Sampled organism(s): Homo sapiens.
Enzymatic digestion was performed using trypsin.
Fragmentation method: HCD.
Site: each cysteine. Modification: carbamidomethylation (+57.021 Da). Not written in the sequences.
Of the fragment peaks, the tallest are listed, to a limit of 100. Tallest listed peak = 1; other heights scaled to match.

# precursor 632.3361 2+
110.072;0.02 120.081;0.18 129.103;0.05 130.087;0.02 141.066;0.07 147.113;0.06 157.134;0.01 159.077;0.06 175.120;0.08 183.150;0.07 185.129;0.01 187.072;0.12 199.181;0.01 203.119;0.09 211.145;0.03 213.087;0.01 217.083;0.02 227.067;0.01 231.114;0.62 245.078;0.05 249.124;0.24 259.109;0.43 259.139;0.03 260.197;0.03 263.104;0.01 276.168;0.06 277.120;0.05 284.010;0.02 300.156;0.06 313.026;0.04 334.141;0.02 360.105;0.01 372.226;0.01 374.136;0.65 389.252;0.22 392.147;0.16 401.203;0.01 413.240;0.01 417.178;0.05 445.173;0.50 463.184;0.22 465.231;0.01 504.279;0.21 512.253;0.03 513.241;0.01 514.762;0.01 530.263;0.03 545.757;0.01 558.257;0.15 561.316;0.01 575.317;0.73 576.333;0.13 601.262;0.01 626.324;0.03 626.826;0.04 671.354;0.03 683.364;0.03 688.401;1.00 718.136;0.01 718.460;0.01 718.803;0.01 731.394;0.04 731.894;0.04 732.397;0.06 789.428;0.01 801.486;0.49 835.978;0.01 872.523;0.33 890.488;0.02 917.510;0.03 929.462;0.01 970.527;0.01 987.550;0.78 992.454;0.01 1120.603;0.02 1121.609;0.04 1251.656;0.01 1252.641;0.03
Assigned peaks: [(175.120, "y1 +R"), (276.168, "y2 +T"), (389.252, "y3 +L"), (504.279, "y4 +D"), (575.317, "y5 +A"), (688.401, "y6 +L"), (801.486, "y7 +L"), (872.523, "y8 +A"), (987.550, "y9 +D"), (277.120, "b2 +(ac)-SF"), (392.147, "b3 +D"), (463.184, "b4 +A"), (259.139, "y2-NH3"), (372.226, "y3-NH3"), (970.527, "y9-NH3"), (259.109, "b2-H2O"), (374.136, "b3-H2O"), (445.173, "b4-H2O"), (558.257, "b5-H2O"), (249.124, "a2"), (157.134, "internal AL-CO"), (159.077, "internal DA-CO"), (185.129, "internal AL"), (187.072, "internal DA"), (263.104, "internal FD"), (300.156, "internal DAL"), (334.141, "internal FDA"), (401.203, "internal ADLT"), (413.240, "internal DALL"), (120.081, "Imm-F")]
Proposed peptides:
  (ac)-SFDALLADLTR | 99%
PTMs: acetylation on the N-terminus
Calculated monoisotopic mass: 1262.6507 Da
From protein: Neuronal migration protein doublecortin (DCX, O43602)
Neutral mass: 1262.658 Da
Order taken from the database: S1-F2